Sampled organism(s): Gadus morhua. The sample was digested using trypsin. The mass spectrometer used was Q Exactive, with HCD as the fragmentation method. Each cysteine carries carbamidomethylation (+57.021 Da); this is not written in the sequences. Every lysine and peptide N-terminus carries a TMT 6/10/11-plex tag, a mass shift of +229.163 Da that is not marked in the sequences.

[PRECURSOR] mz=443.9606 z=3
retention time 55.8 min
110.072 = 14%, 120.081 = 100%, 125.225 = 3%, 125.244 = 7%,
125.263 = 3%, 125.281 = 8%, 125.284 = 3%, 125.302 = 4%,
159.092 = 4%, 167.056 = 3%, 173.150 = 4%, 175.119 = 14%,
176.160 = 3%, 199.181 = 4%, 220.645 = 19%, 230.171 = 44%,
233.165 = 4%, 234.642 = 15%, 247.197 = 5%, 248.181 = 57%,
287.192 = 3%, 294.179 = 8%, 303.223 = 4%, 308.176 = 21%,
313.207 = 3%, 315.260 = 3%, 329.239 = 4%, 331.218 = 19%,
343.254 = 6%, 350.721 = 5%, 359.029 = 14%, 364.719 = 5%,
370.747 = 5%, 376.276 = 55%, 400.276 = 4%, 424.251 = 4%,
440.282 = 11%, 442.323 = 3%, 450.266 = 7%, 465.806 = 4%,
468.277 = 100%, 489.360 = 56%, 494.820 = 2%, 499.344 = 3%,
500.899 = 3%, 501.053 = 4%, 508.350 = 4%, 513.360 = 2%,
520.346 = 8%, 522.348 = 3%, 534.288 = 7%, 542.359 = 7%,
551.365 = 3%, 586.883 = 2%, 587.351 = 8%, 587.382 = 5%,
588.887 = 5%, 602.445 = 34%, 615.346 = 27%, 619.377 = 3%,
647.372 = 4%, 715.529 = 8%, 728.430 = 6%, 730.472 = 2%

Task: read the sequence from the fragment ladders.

The precursor m/z of 443.9606 at charge 3+ translates to a neutral mass of 1328.860 Da.

y ions read from the C-terminal end; the starting point is water plus a proton (19.018):
y1 376.276: +357.258 = K(+229.16)
y2 489.360: +113.084 = L/I
y3 602.445: +113.085 = L/I
y4 715.529: +113.084 = L/I
Difference between MH+ and the last y ion: 614.34 = an unread stretch

b series, read from the N-terminus, starting from a proton (1.007):
b1 331.218: +330.211 = T with the terminal +229.16
b2 468.277: +137.059 = H
b3 615.346: +147.069 = F
b4 728.430: +113.084 = L/I
Step from the final b ion to the whole peptide (MH+ - H2O): 583.43 = an unread stretch

We match the spectrum to THFLLLK, calculated mass 1328.859 Da. These steps cannot tell L from I.

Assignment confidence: 0.99
Annotation: 110.072: imm(H), 120.081: imm(F), 230.171: intact tag, 234.642: b2++, 303.223: a1+, 308.176: b3++, 331.218: b1+, 364.719: b4++, 376.276: y1+, 440.282: a2+, 450.266: b2-H2O+, 468.277: b2+, 489.360: y2+, 587.351: a3+, 602.445: y3+, 615.346: b3+, 715.529: y4+, 728.430: b4+